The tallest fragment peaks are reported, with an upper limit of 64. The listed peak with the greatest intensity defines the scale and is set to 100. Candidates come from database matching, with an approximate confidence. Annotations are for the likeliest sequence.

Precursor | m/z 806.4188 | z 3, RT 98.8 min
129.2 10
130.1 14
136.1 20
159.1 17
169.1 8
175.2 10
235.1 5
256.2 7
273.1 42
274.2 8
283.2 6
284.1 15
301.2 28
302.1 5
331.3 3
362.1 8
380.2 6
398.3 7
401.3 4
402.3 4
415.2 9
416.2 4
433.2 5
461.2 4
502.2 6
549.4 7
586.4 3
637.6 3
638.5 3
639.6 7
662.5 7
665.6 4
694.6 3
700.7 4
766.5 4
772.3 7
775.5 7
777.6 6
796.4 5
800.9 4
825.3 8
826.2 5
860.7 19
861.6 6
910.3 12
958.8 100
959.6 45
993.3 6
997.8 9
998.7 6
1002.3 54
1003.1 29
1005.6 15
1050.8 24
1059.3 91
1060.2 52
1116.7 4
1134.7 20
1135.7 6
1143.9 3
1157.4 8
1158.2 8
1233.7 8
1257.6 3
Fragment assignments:
- y16++, 958.8
- y18++, 1059.3
- y17++, 1002.3
- a2, 273.1
- b2, 301.2
- y14++, 860.7
- Imm-W, 159.1
- b2-NH3, 284.1
- y15++, 910.3
- y1, 175.2
- b3, 415.2
- y13++, 825.3
- b2-H2O, 283.2
- b4, 502.2
- y3, 401.3
- y11++, 694.6
Best candidate: NWNSPVANFIMESQRLELIR 99%
Mass error: +1.0 ppm
Intensity explained: 49%
Bonds covered: 9 of 19
From protein: Aspartate--tRNA ligase, mitochondrial (DARS2, Q6PI48)
Residues: 409-428
Species: Homo sapiens

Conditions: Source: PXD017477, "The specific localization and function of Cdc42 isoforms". Source organism: Homo sapiens. The sample: strain: HEK; material: cell lysate; extract: GFP-Trap immunoprecipitation, on-bead trypsin/LysC digest; time: 2 days after transfection. Digestion was done with trypsin. Tandem mass spectra were obtained on Orbitrap Fusion by means of HCD fragmentation. Fragment m/z values are accurate only to about 0.5.